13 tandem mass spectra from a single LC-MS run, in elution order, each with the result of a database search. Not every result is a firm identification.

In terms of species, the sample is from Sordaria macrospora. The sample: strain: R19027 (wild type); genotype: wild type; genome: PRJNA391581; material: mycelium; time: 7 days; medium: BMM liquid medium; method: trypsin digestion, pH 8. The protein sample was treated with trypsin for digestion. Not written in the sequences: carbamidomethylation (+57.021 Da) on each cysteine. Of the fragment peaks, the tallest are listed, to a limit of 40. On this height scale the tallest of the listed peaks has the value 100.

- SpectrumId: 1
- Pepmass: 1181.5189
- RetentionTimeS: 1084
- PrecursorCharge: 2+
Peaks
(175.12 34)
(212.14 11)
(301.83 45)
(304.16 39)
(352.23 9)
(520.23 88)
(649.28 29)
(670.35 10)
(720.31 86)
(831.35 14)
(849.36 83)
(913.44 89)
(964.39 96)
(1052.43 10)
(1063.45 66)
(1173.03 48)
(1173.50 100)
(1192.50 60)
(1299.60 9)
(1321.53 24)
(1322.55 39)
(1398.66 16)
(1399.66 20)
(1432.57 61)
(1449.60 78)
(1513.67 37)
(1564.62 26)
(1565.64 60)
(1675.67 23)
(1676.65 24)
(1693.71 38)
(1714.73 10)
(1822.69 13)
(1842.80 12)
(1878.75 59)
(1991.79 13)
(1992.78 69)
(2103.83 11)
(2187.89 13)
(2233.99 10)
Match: KIQNGEQDQEEVDEAESEER, high
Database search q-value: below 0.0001
Fragment matches: [(175.12, "y1"), (304.16, "y2"), (352.23, "b3-H2O"), (520.23, "y4"), (649.28, "y5"), (670.35, "b6"), (720.31, "y6"), (831.35, "y7-H2O"), (849.36, "y7"), (913.44, "b8"), (964.39, "y8"), (1052.43, "y18-NH3++"), (1063.45, "y9"), (1192.50, "y10"), (1299.60, "b11"), (1321.53, "y11"), (1398.66, "b12"), (1399.66, "b12 M+1"), (1432.57, "y12-NH3"), (1449.60, "y12"), (1513.67, "b13"), (1564.62, "y13"), (1675.67, "y14-NH3"), (1842.80, "b16"), (1878.75, "y16"), (1992.78, "y17"), (2103.83, "y18-NH3"), (2187.89, "b19")]

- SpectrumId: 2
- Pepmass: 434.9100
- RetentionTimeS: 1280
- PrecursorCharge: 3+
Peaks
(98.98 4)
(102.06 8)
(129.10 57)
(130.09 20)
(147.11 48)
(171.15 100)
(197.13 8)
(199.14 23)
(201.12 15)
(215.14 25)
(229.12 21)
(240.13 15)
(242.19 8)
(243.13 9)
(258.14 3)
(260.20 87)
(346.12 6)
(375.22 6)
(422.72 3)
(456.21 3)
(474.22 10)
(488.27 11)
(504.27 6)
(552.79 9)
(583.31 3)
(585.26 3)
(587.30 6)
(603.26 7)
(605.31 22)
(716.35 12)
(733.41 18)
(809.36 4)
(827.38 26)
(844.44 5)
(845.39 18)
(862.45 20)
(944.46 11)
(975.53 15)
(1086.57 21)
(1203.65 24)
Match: VVELEKTEDIK, high
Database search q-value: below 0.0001
Fragment matches: [(102.06, "Imm-E"), (129.10, "y1-H2O"), (130.09, "y1-NH3"), (147.11, "y1"), (171.15, "a2"), (199.14, "b2"), (201.12, "int. VE-CO"), (215.14, "int. EL-CO"), (229.12, "int. VE"), (240.13, "int. EK-H2O"), (242.19, "y2-H2O"), (243.13, "int. EL"), (258.14, "int. EK"), (260.20, "y2"), (346.12, "int. TED"), (375.22, "y3"), (422.72, "y7-H2O++"), (474.22, "int. KTED"), (488.27, "y8++"), (504.27, "y4"), (552.79, "y9++"), (587.30, "y5-H2O"), (605.31, "y5"), (733.41, "y6"), (844.44, "y7-H2O"), (862.45, "y7"), (975.53, "y8"), (1086.57, "y9-H2O"), (1203.65, "y10")]

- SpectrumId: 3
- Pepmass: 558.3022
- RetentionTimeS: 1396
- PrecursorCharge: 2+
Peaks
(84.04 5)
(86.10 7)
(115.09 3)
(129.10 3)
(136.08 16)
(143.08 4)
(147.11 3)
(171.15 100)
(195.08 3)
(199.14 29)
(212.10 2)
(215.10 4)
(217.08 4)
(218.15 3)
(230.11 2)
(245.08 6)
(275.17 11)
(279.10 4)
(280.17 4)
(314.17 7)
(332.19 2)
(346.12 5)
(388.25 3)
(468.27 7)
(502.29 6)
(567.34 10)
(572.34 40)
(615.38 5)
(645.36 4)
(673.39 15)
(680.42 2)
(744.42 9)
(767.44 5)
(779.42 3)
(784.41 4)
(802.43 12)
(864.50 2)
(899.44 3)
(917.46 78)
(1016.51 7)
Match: VVDETPSLGAK, high
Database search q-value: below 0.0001
Fragment matches: [(84.04, "Imm-E-H2O"), (86.10, "Imm-L/I"), (129.10, "y1-H2O"), (147.11, "y1"), (171.15, "a2"), (199.14, "b2"), (215.10, "int. VD"), (217.08, "int. DE-CO"), (218.15, "y2"), (245.08, "int. DE"), (275.17, "y3"), (314.17, "b3"), (346.12, "int. DET"), (388.25, "y4"), (572.34, "y6"), (673.39, "y7"), (784.41, "y8-H2O"), (802.43, "y8"), (899.44, "y9-H2O"), (917.46, "y9")]
Probably mixed in: AATQELGLNAK (2+, m/z 558.31): b2 143.08, y3 332.19, y5 502.29, y6 615.38, y7 744.42

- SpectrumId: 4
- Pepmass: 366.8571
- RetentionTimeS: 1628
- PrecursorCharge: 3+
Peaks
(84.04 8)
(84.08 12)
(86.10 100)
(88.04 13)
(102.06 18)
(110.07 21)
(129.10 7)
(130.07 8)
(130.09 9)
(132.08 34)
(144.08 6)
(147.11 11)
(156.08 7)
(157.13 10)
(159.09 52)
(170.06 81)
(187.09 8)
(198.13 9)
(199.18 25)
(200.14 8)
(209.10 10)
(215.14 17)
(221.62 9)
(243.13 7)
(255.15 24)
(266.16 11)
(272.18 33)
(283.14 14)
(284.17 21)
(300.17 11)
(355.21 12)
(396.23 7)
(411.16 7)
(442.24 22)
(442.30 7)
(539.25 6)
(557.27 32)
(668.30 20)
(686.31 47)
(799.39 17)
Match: WILEDSAHK, high
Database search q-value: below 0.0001
Fragment matches: [(84.04, "Imm-E-H2O"), (84.08, "Imm-K-NH3"), (86.10, "Imm-L/I"), (88.04, "Imm-D"), (102.06, "Imm-E"), (110.07, "Imm-H"), (129.10, "y1-H2O"), (130.09, "y1-NH3"), (147.11, "y1"), (159.09, "Imm-W"), (209.10, "int. AH"), (215.14, "int. LE-CO"), (221.62, "y4++"), (243.13, "int. LE"), (266.16, "y2-H2O"), (272.18, "a2"), (284.17, "y2"), (300.17, "b2"), (355.21, "y3"), (411.16, "int. DSAH"), (442.24, "y4"), (539.25, "y5-H2O"), (557.27, "y5"), (668.30, "y6-H2O"), (686.31, "y6"), (799.39, "y7")]

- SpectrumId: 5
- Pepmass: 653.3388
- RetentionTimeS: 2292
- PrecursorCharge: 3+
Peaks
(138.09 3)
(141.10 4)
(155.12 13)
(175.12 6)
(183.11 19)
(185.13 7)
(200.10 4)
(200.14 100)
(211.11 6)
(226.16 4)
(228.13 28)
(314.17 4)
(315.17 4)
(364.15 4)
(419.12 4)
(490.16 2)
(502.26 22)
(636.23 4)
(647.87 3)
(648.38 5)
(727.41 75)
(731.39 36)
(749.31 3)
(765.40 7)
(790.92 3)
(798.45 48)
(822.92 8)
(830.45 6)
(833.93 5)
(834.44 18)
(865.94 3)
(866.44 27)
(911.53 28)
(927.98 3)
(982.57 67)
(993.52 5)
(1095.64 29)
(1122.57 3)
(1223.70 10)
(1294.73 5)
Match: NLSDSM(ox)AQIALAPKPTER, high
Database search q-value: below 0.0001
Fragment matches: [(175.12, "y1"), (200.10, "int. AQ"), (200.14, "a2"), (211.11, "b2-NH3"), (226.16, "int. PK"), (228.13, "b2"), (315.17, "b3"), (502.26, "y4"), (647.87, "y12++"), (727.41, "y6"), (798.45, "y7"), (833.93, "y16-CH4SO++"), (865.94, "y16++"), (911.53, "y8"), (982.57, "y9"), (1095.64, "y10"), (1223.70, "y11"), (1294.73, "y12")]
Probably mixed in: IAEYVPASVTEK (2+, m/z 653.85): b2 185.13, b3 314.17, y7 731.39, y8 830.45, y9 993.52

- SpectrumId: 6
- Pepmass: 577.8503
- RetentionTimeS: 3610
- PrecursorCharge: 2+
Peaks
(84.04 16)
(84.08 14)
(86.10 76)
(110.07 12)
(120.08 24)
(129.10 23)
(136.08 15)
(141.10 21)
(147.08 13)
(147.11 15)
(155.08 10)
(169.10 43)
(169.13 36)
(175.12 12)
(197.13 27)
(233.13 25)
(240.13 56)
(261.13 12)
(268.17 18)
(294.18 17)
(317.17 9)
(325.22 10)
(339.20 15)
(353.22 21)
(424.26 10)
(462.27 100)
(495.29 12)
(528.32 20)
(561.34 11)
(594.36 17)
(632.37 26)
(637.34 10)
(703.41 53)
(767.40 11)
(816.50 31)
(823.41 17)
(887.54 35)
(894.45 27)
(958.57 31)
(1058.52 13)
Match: VPAALAAVPAFK, high
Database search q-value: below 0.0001
Fragment matches: [(84.08, "Imm-K-NH3"), (86.10, "Imm-L/I"), (120.08, "Imm-F"), (129.10, "y1-H2O"), (141.10, "int. PA-CO"), (147.11, "y1"), (169.10, "int. PA"), (169.13, "a2"), (197.13, "b2"), (240.13, "int. PAA"), (268.17, "b3"), (294.18, "y2"), (339.20, "b4"), (353.22, "int. PAAL"), (424.26, "int. PAALA"), (462.27, "y4"), (495.29, "int. PAALAA"), (528.32, "y11++"), (561.34, "y5"), (594.36, "b7"), (632.37, "y6"), (703.41, "y7"), (816.50, "y8"), (887.54, "y9"), (958.57, "y10")]

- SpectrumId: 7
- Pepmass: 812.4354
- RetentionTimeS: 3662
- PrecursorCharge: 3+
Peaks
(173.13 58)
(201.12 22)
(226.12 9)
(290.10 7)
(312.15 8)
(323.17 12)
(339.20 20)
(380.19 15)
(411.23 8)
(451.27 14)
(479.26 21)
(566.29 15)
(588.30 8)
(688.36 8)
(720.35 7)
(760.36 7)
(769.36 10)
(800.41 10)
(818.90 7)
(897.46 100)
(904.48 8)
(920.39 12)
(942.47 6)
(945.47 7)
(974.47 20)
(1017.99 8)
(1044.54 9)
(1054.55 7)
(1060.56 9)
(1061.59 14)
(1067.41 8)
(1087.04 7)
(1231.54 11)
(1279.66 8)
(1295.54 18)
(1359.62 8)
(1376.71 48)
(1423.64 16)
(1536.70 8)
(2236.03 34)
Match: GVPLQPQPSGVPPQGVPPQGWGQK, low
Fragment matches: [(323.17, "int. PQP"), (339.20, "int. PLQ"), (380.19, "int. PPQG"), (479.26, "int. PPQGV"), (566.29, "int. PQPSGV"), (688.36, "y13++"), (800.41, "y7"), (897.46, "y8")]
Probably mixed in: SLSDSPDVVIKDIM(ox)CGDEAAAAR (3+, m/z 812.72): b2 201.12, y8 760.36, y9 920.39, y12 1295.54, y13 1423.64, y21 2236.03

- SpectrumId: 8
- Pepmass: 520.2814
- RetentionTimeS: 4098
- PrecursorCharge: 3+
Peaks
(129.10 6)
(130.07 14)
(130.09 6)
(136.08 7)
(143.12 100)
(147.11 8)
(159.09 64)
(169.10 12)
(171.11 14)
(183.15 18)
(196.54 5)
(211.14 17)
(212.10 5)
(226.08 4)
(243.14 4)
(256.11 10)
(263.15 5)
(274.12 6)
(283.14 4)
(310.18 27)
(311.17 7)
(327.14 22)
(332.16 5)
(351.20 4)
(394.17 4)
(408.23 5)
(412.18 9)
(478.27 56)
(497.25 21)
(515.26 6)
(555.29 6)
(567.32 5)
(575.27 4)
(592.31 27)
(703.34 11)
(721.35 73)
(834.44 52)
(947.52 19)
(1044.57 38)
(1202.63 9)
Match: GIWSAPLIENPAYK, high
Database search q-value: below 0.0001
Fragment matches: [(129.10, "y1-H2O"), (130.09, "y1-NH3"), (136.08, "Imm-Y"), (143.12, "a2"), (147.11, "y1"), (159.09, "Imm-W"), (169.10, "int. AP"), (171.11, "b2"), (183.15, "int. PL-CO"), (211.14, "int. PL"), (212.10, "int. NP"), (243.14, "int. IE"), (256.11, "int. WS-H2O"), (274.12, "int. WS"), (283.14, "int. NPA"), (310.18, "y2"), (332.16, "int. PAY"), (412.18, "int. ENPA"), (478.27, "y4"), (497.25, "b5-H2O"), (515.26, "b5"), (567.32, "int. PLIEN"), (592.31, "y5"), (703.34, "y6-H2O"), (721.35, "y6"), (834.44, "y7"), (947.52, "y8"), (1044.57, "y9")]

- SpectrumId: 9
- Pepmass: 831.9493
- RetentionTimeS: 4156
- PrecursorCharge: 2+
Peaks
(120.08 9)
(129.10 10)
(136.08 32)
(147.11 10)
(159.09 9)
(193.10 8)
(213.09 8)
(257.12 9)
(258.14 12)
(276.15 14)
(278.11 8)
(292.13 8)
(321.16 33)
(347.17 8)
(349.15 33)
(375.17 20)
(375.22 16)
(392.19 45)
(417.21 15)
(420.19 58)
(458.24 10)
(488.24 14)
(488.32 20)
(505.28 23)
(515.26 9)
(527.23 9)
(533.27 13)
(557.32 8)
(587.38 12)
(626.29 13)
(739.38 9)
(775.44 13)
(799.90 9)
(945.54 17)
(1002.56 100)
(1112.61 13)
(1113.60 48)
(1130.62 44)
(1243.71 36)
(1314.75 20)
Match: AGGYAIQGIGGMVLVEK, high
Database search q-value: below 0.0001
Fragment matches: [(129.10, "y1-H2O"), (136.08, "Imm-Y"), (147.11, "y1"), (258.14, "y2-H2O"), (276.15, "y2"), (278.11, "int. GGY"), (292.13, "int. GYA"), (321.16, "a4"), (349.15, "b4"), (375.22, "y3"), (392.19, "a5"), (420.19, "b5"), (505.28, "a6"), (515.26, "b6-H2O"), (533.27, "b6"), (587.38, "y5"), (775.44, "y7"), (945.54, "y9"), (1002.56, "y10"), (1112.61, "y11-H2O"), (1113.60, "y11-NH3"), (1130.62, "y11"), (1243.71, "y12"), (1314.75, "y13")]

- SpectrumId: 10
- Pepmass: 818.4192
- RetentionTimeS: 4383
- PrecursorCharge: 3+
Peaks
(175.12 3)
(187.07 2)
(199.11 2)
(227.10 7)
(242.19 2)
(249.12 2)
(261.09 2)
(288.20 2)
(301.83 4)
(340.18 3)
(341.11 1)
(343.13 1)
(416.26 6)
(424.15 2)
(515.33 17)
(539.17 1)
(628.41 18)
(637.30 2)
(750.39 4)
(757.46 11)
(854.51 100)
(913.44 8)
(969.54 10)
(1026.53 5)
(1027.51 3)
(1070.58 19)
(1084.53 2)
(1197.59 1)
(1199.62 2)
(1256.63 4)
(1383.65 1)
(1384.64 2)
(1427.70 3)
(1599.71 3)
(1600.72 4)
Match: IKTFMEYLGNGETDPEIVQLR, high
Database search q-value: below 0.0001
Fragment matches: [(175.12, "y1"), (187.07, "int. GE"), (199.11, "int. PE-CO"), (227.10, "int. PE"), (242.19, "b2"), (249.12, "int. TF"), (261.09, "int. ME"), (288.20, "y2"), (340.18, "int. PEI"), (416.26, "y3"), (424.15, "int. MEY"), (515.33, "y4"), (628.41, "y5"), (750.39, "b6"), (757.46, "y6"), (854.51, "y7"), (913.44, "b7"), (969.54, "y8"), (1026.53, "b8"), (1070.58, "y9"), (1197.59, "b10"), (1199.62, "y10"), (1256.63, "y11"), (1383.65, "b12"), (1427.70, "y13"), (1599.71, "b14"), (1600.72, "b14 M+1")]

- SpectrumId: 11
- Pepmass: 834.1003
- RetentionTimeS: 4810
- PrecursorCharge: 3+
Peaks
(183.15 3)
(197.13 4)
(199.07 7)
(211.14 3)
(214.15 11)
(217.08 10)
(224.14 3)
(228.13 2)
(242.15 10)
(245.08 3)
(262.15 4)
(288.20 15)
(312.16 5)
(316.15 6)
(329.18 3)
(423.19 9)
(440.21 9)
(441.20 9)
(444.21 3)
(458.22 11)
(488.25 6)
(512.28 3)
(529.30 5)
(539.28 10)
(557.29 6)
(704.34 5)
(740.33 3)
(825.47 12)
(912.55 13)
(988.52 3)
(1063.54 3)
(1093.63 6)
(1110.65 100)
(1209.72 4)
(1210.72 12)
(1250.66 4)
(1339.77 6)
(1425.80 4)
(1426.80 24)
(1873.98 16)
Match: DEAPLTPEQLGVVTFAKPVMDSR, low
Fragment matches: [(217.08, "a2"), (245.08, "b2"), (262.15, "y2"), (704.34, "y6"), (988.52, "b19-NH3++"), (1250.66, "y11"), (1873.98, "y17")]
Probably mixed in: QLSEVPTPSVILDLR (2+, m/z 833.97): b2 242.15, y2 288.20, b3 329.18, b4 458.22, b5 557.29, y8 912.55, y10 1110.65, y11 1209.72, y13 1425.80

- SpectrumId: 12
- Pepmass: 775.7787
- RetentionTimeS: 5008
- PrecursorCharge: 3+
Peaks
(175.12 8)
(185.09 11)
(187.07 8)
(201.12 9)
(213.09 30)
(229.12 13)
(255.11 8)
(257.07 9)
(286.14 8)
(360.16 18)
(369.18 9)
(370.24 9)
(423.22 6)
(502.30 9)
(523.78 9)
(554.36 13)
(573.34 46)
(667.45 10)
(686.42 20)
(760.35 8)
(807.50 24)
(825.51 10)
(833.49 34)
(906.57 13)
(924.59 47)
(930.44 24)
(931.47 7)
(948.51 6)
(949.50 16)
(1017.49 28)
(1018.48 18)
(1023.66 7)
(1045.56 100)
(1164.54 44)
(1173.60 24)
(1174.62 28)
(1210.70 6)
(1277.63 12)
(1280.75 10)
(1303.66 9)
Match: KAGILALGTVVEGAPDFIANQIK, high
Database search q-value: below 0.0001
Fragment matches: [(185.09, "int. PD-CO"), (187.07, "int. EG"), (201.12, "int. TV"), (213.09, "int. PD"), (229.12, "int. VE"), (286.14, "int. VEG"), (360.16, "int. PDF"), (370.24, "b4"), (502.30, "y4"), (554.36, "b6"), (573.34, "y5"), (667.45, "b7"), (686.42, "y6"), (807.50, "b9-H2O"), (825.51, "b9"), (833.49, "y7"), (906.57, "b10-H2O"), (924.59, "b10"), (948.51, "y8"), (1023.66, "b11"), (1045.56, "y9"), (1280.75, "b14")]

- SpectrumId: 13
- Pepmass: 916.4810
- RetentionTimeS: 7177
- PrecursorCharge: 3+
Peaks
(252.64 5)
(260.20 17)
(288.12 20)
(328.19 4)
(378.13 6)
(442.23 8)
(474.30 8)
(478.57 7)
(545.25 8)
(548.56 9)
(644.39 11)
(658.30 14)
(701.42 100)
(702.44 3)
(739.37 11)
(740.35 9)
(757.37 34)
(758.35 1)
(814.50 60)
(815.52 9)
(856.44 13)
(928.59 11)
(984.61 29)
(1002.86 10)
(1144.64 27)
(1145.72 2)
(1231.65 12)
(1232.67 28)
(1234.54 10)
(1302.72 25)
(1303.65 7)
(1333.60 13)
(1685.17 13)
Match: SAEIQEVVFDDVIASCGLLGGLDVIK, high
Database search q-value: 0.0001
Fragment matches: [(260.20, "y2"), (288.12, "b3"), (328.19, "int. EVV"), (378.13, "int. FDD"), (442.23, "int. AEIQ"), (474.30, "y4"), (644.39, "y6"), (658.30, "b6"), (701.42, "y7"), (739.37, "b7-H2O"), (740.35, "b7-NH3"), (757.37, "b7"), (814.50, "y8"), (856.44, "b8"), (984.61, "y10"), (1144.64, "y11"), (1231.65, "y12"), (1302.72, "y13")]